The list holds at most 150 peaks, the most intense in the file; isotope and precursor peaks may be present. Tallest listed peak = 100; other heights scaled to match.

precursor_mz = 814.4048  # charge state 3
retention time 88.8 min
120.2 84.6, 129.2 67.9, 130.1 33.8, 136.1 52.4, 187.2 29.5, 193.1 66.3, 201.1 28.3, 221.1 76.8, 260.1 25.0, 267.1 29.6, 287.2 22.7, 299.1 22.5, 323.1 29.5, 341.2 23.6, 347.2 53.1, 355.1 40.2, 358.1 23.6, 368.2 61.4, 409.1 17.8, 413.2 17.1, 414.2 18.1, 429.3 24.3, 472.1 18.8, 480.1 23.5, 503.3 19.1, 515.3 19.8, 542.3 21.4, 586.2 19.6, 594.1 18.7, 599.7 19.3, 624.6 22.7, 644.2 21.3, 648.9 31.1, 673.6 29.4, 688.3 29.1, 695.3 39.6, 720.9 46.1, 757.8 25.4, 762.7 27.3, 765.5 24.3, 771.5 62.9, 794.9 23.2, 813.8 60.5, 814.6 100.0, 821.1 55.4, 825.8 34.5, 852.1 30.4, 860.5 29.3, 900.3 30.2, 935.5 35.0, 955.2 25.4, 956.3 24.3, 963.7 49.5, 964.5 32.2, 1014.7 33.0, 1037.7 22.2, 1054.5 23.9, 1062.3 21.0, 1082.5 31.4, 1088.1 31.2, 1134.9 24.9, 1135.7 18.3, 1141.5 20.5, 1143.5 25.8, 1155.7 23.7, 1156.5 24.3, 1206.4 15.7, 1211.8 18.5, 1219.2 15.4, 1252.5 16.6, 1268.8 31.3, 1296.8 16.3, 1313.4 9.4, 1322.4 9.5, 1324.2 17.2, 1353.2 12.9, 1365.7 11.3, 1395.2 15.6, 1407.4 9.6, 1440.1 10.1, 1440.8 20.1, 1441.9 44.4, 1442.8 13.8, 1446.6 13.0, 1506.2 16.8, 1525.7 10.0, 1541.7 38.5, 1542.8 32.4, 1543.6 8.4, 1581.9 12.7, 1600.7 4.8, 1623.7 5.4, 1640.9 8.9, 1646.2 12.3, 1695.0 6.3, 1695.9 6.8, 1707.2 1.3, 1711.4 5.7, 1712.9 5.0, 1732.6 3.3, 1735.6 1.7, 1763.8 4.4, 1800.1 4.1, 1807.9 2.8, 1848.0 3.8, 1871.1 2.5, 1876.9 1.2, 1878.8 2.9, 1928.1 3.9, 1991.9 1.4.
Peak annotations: 260.1 = y2 | 347.2 = y3 | 688.3 = y6 | 413.2 = y7(2+) | 1054.5 = y9 | 1155.7 = y10 | 1268.8 = y11 | 1440.8 = y13 | 720.9 = y13(2+) | 1541.7 = y14 | 771.5 = y14(2+) | 1640.9 = y15 | 821.1 = y15(2+) | 1037.7 = y20(2+) | 221.1 = b2 | 368.2 = b3 | 515.3 = b4 | 644.2 = b13(2+) | 129.2 = y1-18 | 1365.7 = y12-18 | 1623.7 = y15-17 | 1695.0 = y16-17 | 1082.5 = b21-18(2+) | 193.1 = a2 | 900.3 = y17(2+) or b9 | 120.2 = imm(F) | 136.1 = imm(Y) | 1542.8 = y14 13C | 1695.9 = y16-17 13C
Possible peptides:
1. GYFFGASAVTGDLTDNHDLISLK, very high
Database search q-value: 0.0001 | Order not fixed by the main ion series: G1-Y2, G5-A8, G11-D12, D15-N16, D18-I20, L22-K23

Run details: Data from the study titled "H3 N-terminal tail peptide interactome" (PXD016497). The sample derives from Xenopus laevis. Recorded for this sample: material: egg extract; extract: biotinylated H3.3 N-terminal tail peptide pull-down, streptavidin beads. Peptides were generated by digestion with trypsin. Run on Orbitrap Fusion, fragmented with HCD. Fragments were measured at unit resolution, so match them within 0.5 m/z.